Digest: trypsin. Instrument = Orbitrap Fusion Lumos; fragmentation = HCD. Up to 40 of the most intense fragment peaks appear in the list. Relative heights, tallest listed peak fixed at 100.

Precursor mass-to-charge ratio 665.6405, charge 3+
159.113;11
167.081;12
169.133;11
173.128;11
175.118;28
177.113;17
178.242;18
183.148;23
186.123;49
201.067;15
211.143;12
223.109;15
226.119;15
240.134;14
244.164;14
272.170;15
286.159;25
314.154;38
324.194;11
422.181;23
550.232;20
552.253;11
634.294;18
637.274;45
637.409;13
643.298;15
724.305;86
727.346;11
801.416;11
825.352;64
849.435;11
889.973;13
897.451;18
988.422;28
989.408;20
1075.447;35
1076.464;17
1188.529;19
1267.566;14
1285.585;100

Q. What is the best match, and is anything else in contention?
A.
- MS[Phospho]LLGKPLSYTSSQSC[Carbamidomethyl]R (very strong)

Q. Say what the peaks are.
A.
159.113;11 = ?
167.081;12 = ?
169.133;11 = ?
173.128;11 = ?
175.118;28 = y1
177.113;17 = ?
178.242;18 = ?
183.148;23 = int(PL-CO)
186.123;49 = int(GK)
201.067;15 = b2-H3PO4
211.143;12 = int(PL)
223.109;15 = ?
226.119;15 = ?
240.134;14 = ?
244.164;14 = ?
272.170;15 = ?
286.159;25 = ?
314.154;38 = b3-H3PO4
324.194;11 = ?
422.181;23 = y3
550.232;20 = y4
552.253;11 = ?
634.294;18 = y11-H2O++
637.274;45 = y5
637.409;13 = ?
643.298;15 = y11++
724.305;86 = y6
727.346;11 = y13-NH3++
801.416;11 = ?
825.352;64 = y7
849.435;11 = ?
889.973;13 = ?
897.451;18 = ?
988.422;28 = y8
989.408;20 = ?
1075.447;35 = y9
1076.464;17 = ?
1188.529;19 = y10
1267.566;14 = y11-H2O
1285.585;100 = y11

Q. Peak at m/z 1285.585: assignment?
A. m/z 1285.585, ion y11, the last 11 residues (PLSYTSSQSCR), charge 1+.

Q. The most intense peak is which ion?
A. At m/z 1285.585 the ion is y11, which denotes the last 11 residues (PLSYTSSQSCR), charge 1+.